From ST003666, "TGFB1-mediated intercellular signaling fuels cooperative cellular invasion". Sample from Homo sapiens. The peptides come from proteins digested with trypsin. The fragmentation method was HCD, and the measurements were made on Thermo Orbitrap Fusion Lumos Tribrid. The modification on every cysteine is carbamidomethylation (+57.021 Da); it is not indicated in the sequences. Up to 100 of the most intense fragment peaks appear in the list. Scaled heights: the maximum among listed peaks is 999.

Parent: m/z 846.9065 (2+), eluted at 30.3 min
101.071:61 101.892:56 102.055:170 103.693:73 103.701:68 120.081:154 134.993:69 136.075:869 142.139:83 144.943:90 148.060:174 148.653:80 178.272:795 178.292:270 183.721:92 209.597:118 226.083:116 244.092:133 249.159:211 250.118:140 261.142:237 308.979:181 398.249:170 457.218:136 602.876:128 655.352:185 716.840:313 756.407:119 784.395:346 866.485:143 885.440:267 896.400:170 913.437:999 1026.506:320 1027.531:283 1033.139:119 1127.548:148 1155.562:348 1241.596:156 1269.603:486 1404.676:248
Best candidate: RLQEQEELENYIE - very high, 99%
Modifications: none; Elemental formula: C72H113N19O28; Monoisotopic mass: 1691.8002 Da; Cleavages seen: 9 of 12; Taxon: Homo sapiens; Cleavage: one end was not made by the enzyme; Stretches of unproven order: R1-Q3, E4-Q5
Fragment matches:
* 101.071 = Q immonium
* 102.055 = E immonium
* 136.075 = Y immonium
* 148.060 = y(1)
* 226.083 = internal-EN-H2O
* 244.092 = internal-EN
* 261.142 = y(2)
* 398.249 = b(3)
* 457.218 = b(7)++
* 655.352 = b(5)
* 716.840 = b(11)++
* 784.395 = b(6)
* 885.440 = a(7)
* 896.400 = b(7)-NH3
* 913.437 = b(7)
* 1026.506 = b(8)
* 1155.562 = b(9)
* 1269.603 = b(10)